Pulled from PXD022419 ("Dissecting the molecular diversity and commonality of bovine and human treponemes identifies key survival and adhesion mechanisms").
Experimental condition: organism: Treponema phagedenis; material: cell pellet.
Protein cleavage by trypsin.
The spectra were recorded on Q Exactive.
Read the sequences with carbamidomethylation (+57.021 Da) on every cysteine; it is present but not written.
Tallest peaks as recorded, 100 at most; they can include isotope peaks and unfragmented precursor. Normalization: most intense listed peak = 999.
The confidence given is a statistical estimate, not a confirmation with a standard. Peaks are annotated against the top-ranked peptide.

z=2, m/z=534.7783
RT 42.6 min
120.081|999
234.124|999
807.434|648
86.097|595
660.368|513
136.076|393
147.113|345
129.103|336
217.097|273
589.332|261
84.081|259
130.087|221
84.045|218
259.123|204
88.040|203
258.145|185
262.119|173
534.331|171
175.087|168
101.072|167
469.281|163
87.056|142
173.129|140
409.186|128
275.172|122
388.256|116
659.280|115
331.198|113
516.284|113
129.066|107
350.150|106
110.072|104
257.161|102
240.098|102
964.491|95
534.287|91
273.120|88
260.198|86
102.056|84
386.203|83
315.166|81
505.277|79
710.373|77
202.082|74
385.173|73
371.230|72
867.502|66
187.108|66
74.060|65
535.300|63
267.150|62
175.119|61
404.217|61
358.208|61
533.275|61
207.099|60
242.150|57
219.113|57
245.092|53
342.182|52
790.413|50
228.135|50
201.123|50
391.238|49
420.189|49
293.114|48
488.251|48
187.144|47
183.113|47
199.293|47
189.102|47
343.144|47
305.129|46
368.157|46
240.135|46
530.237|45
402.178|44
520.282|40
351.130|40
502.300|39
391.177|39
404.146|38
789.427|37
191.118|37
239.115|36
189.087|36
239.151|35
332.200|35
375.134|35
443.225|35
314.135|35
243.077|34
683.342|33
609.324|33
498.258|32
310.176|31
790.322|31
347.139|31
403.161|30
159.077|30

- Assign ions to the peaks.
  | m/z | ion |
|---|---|
| 147.113 | y_1 +K |
| 275.172 | y_2 +Q |
| 388.256 | y_3 +L |
| 502.300 | y_4 +N |
| 589.332 | y_5 +S |
| 660.368 | y_6 +A |
| 807.434 | y_7 +F |
| 262.119 | b_2 +NF |
| 409.186 | b_3 +F |
| 129.103 | y_1-H2O |
| 130.087 | y_1-NH3 |
| 257.161 | y_2-H2O |
| 258.145 | y_2-NH3 |
| 371.230 | y_3-NH3 |
| 789.427 | y_7-H2O |
| 790.413 | y_7-NH3 |
| 245.092 | b_2-NH3 |
| 391.177 | b_3-H2O |
| 87.056 | a_1 |
| 234.124 | a_2 |
| 159.077 | int. AS |
| 191.118 | int. FA-CO |
| 202.082 | int. SN |
| 219.113 | int. FA |
| 228.135 | int. NL |
| 242.150 | int. LQ |
| 273.120 | int. ASN |
| 315.166 | int. SNL |
| 386.203 | int. ASNL |
| 420.189 | int. FASN |
| 443.225 | int. SNLQ |
| 84.045 | imm. Q-NH3 |
| 84.081 | imm. K-NH3 |
| 86.097 | imm. L/I |
| 101.072 | imm. Q |
| 120.081 | imm. F |

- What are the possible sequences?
  1. NFFASNLQK, 99%

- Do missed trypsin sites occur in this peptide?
  No.

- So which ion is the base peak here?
  m/z 120.081 corresponds to imm. F, i.e. the immonium ion of phenylalanine.

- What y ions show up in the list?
  y1, y2, y3, y4, y5, y6 and y7.